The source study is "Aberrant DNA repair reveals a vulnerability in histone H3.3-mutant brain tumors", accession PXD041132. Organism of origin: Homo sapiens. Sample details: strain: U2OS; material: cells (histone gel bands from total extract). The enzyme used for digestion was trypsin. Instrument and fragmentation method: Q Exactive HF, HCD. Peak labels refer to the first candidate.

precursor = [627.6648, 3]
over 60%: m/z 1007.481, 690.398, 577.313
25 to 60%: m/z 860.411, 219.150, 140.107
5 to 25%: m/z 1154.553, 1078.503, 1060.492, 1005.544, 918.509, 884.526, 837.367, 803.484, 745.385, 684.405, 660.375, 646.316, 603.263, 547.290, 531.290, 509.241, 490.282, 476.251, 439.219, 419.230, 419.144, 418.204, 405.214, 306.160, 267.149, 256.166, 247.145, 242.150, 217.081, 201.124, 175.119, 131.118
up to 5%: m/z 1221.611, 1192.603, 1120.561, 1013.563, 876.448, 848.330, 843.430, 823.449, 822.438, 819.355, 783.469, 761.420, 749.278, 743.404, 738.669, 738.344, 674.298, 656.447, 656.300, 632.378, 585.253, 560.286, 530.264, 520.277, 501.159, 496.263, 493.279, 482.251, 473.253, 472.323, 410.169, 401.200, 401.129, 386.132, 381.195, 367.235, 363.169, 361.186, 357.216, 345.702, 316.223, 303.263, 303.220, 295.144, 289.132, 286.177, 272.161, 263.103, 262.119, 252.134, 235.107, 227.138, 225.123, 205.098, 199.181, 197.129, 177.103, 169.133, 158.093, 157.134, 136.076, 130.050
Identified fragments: y1 +R 175.119 | y2 +M 306.160 | y3 +K[+56.0262] 490.282 | y4 +S 577.313 | y5 +I 690.398 | y5(2+) 345.702 | y6 +I 803.484 | y7 +D 918.509 | y8 +S 1005.544 | y9 +D 1120.561 | y10 +T 1221.611 | b2 +IQ 242.150 | b3 +Y 405.214 | b4 +A 476.251 | b5 +K[+56.0262] 660.375 | b6 +T 761.420 | b7 +D 876.448 | b9 +SD 1078.503 | y1-NH3 158.093 | y2-NH3 289.132 | y3-NH3 473.253 | y4-NH3 560.286 | b2-NH3 225.123 | b6-H2O 743.404 | b9-H2O 1060.492 | a5 632.378 | int IS 201.124 | int TD 217.081 | int YA 235.107 | int AK[+56.0262] 256.166 | int SK[+56.0262] 272.161 | int K[+56.0262]T 286.177 | int AK[+56.0262]T 357.216 | int QYA 363.169 | int TDSD 419.144 | int YAK[+56.0262] 419.230 | int YAK[+56.0262]T 520.277 | int QYAK[+56.0262] 547.290 | Y immonium 136.076
Sequences that fit:
#1 IQYAK[+56.0262]TDSDIISK[+56.0262]MR	90%
Mods: propionylation on K5 and propionylation on K13 | Chemical formula: C82H137N21O27S | Observed mass: 1879.973 Da | Stretches of unproven order: I1-Q2